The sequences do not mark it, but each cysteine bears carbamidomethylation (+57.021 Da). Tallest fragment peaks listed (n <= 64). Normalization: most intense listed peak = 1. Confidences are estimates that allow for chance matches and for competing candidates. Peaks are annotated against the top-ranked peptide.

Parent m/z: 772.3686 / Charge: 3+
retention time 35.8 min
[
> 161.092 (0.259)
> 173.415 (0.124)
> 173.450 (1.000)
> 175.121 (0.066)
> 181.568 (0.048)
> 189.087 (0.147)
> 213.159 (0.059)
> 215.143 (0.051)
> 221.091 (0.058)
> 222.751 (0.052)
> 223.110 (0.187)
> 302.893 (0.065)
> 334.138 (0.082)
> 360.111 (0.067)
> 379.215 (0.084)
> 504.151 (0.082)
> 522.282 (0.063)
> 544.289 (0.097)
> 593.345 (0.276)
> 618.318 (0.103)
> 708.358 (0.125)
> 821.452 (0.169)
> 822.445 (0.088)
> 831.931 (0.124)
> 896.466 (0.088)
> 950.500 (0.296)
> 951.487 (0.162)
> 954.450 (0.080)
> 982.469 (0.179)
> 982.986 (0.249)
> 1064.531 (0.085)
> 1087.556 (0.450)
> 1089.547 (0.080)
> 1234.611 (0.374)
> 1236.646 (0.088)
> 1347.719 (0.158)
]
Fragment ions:
161.092: a2
175.121: y1
189.087: b2
334.138: b3-H2O
379.215: y3
544.289: y9^2
593.345: y5
708.358: y6
821.452: y7
831.931: y14^2
896.466: y15^2
950.500: y8
982.469: y17^2
1087.556: y9
1234.611: y10
1347.719: y11
Candidate sequences:
#1 TSYGDEDSILFHEIDTIGFR, firm, 99%
Mods: none
Calculated mass: 2314.0754 Da
Precursor error: +3.7 ppm
Explained intensity: 52%
Backbone bonds with an ion: 13 of 19
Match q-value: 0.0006
Protein: Outer membrane protein, OMP85 family (HMPREF0397_1768, D5REY3)
Organism: Fusobacterium nucleatum
Residues the ladder does not order: T1-S2, G4-D5, D7-I9, T16-I17, G18-F19

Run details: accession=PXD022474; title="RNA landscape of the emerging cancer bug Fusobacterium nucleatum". The sample analysed here came from Fusobacterium nucleatum subsp. nucleatum ATCC 23726. The study maps the RNA landscape of Fusobacterium nucleatum and tests the regulatory sRNA FoxI by proteomics. Total protein or outer membrane fractions were analysed from bacteria carrying an empty vector, a FoxI overexpression plasmid, or a plasmid expressing the mutant FoxI-3C, with a gel region of interest analysed. Sample conditions: strain: ATCC 23726. Digestion: trypsin. MS instrument: Orbitrap Fusion | fragmentation: HCD.